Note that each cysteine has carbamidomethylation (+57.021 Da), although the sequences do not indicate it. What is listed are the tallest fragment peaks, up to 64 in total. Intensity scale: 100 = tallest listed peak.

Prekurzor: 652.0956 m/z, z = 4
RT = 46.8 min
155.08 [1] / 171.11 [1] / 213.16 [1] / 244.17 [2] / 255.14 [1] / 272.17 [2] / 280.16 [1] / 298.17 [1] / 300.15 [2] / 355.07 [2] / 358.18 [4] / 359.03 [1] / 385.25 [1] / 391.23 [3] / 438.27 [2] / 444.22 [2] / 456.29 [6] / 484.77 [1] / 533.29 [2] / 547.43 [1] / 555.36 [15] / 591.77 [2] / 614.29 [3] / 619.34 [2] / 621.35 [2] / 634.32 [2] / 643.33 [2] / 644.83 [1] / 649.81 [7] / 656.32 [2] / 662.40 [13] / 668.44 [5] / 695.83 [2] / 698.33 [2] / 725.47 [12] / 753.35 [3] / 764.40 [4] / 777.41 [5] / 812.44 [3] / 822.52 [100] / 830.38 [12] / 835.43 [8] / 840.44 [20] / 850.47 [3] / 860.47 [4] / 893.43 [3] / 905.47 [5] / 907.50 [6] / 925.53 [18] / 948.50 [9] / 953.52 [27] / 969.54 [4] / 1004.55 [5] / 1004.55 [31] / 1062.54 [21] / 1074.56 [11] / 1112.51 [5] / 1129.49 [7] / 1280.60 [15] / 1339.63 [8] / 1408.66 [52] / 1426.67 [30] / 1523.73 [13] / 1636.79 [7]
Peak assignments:
272.17 y_2
385.25 y_3
456.29 y_4
555.36 y_5
668.44 y_6
725.47 y_7
822.52 y_8
969.54 y_9
1129.49 b_12
1339.63 b_14
1426.67 b_15
1523.73 b_16
1636.79 b_17
255.14 y_2-NH3
1074.56 y_20-NH3++
1408.66 b_15-H2O
753.35 b_16-H2O++
155.08 internal PG
171.11 internal GI
213.16 internal IV
280.16 internal PLS-H2O
298.17 internal PLS
300.15 internal PTT
358.18 internal PIM(ox)
438.27 internal PGIVA
What it could be:
1. GAPAGSHDHPTTPLSPIM(ox)PGIVAIPR (prob. 0.90)
Molecular formula: C115H185N33O34S
Share of listed intensity explained: 53%
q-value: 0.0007
From protein: Uncharacterized protein (CHLRE_07g338050v5, A8JCE9)
Species: Chlamydomonas reinhardtii
Specificity: one end was not made by the enzyme

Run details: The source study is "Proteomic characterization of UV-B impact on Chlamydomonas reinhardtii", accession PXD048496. The analysed material came from Chlamydomonas reinhardtii. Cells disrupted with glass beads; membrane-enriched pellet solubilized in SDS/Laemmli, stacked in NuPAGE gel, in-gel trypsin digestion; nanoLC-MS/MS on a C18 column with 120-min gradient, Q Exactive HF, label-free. Experimental condition: material: cells, membrane-enriched pellet; treatment: control (UV-B blocked); time: 16 h; medium: High Salt Medium. The protease here was trypsin. Instrument used: Q Exactive HF.